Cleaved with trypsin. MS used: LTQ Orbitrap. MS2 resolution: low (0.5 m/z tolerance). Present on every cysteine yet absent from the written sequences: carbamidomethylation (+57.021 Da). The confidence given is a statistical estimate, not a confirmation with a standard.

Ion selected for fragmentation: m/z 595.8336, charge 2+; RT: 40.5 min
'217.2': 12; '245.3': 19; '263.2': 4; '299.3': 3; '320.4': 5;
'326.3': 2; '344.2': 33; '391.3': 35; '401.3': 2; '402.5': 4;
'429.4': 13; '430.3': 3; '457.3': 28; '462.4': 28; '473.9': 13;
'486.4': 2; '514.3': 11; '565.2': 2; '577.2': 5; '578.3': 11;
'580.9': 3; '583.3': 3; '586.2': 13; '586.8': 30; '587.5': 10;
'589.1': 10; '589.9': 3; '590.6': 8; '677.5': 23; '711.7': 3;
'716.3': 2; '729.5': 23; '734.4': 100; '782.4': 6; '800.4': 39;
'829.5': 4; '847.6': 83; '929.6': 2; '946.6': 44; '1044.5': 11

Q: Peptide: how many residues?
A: A total of 11 residues.

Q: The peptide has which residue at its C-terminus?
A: That is lysine (K).

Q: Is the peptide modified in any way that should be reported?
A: No, there is none to report.

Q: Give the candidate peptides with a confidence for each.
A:
1. MLVIGSQAPFK [near certain]

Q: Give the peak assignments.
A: a2 = 217.2, b2 = 245.3, b3-H2O = 326.3, b3 = 344.2, y3 = 391.3, a4 = 429.4, b4 = 457.3, y4 = 462.4, y9++ = 473.9, a5 = 486.4, b5 = 514.3, b6-H2O = 583.3, prec-H2O++ = 586.8, y6 = 677.5, y7-H2O = 716.3, b7 = 729.5, y7 = 734.4, b8-H2O = 782.4, b8 = 800.4, y8-H2O = 829.5, y8 = 847.6, y9-NH3 = 929.6, y9 = 946.6, b10 = 1044.5

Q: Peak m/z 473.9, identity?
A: The signal at m/z 473.9 corresponds to y9++, namely the last 9 residues (VIGSQAPFK), charge 2+.